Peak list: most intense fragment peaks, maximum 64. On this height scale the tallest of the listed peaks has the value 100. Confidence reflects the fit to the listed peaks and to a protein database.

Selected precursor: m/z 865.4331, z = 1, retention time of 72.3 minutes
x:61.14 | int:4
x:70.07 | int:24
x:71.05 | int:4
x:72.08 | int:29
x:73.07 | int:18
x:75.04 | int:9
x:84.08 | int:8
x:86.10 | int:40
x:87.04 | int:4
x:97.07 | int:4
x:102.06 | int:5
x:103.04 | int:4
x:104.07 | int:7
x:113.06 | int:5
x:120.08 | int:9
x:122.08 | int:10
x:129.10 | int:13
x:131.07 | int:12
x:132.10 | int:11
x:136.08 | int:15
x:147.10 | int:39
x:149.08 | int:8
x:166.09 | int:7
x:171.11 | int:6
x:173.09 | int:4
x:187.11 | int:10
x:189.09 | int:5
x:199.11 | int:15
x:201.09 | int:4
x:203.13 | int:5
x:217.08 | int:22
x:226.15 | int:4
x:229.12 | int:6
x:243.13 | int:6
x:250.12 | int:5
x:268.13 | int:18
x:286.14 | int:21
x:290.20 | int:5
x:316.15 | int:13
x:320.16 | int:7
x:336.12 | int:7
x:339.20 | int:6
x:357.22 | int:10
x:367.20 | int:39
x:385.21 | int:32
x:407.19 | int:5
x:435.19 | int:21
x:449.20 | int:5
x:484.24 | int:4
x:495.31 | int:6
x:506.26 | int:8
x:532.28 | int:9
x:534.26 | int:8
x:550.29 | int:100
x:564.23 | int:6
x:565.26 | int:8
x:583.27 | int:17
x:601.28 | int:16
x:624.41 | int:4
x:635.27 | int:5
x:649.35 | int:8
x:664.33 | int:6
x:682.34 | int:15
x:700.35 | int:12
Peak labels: Imm-P = 70.07, Imm-V = 72.08, Imm-E = 102.06, Imm-F = 120.08, y1 = 166.09, a2 = 189.09, b2 = 217.08, int(PTS-H2O) = 268.13, int(PTS) = 286.14, b3 = 316.15, int(VPTS) = 385.21, y5-H2O = 532.28, y5 = 550.29, b6-H2O = 583.27, b6 = 601.28, y6 = 649.35, b7-H2O = 682.34, b7 = 700.35
Match: SEVPTSVF (confidence 99%)
Modified residues: none; Calculated monoisotopic mass: 864.4229 Da; Precursor mass error: +3.4 ppm; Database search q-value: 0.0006; Source protein: Nucleolar protein 56 (NOP56, O00567); Position in protein: 386-393; Species: Homo sapiens; Observed mass: 864.426 Da

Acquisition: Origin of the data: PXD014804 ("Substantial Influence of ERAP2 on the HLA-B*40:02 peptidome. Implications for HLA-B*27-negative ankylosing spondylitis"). Origin (species): Homo sapiens. Conditions of this sample: strain: HMy2.C1R transfected with HLA-B*40:02; material: B lymphoblastoid cells; extract: HLA class I-bound peptides (W6/32 immunoaffinity, acid elution). Proteolytic digestion was not part of the sample preparation. Precursors were fragmented using HCD; instrument: Q Exactive.